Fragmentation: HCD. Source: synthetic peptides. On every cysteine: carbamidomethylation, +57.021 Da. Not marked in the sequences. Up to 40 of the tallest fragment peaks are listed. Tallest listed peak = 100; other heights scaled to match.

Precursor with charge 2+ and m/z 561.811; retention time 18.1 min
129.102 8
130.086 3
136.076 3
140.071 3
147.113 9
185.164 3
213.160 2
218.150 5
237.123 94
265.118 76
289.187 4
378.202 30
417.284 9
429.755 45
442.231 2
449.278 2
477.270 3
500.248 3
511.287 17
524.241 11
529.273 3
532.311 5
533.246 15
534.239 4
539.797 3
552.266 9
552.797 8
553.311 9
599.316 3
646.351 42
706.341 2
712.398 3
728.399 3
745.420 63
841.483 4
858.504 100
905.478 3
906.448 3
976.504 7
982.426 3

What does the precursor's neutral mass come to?
Multiplying (m/z − 1.00728) by 2 gives a neutral mass of 1121.607 Da.

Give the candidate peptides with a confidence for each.
TYLVNDKAAK
Chance of being right: 99%
Other candidates: none close

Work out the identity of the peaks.
- 129.102: y1-18
- 130.086: y1-17
- 136.076: imm(Y)
- 147.113: y1
- 185.164: int. LV-28
- 213.160: int. LV
- 218.150: y2
- 237.123: a2
- 265.118: b2
- 289.187: y3
- 378.202: b3
- 417.284: y4
- 429.755: y8^2
- 442.231: int. LVND
- 449.278: a4
- 477.270: b4
- 511.287: y9^2
- 532.311: y5
- 646.351: y6
- 706.341: b6
- 728.399: y7-17
- 745.420: y7
- 841.483: y8-17
- 858.504: y8
- 905.478: b8
- 976.504: b9

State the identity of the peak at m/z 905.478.
The peak at m/z 905.478 is b8: the first 8 residues (TYLVNDKA), charge 1+.

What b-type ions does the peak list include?
b2, b3, b4, b6, b8 and b9.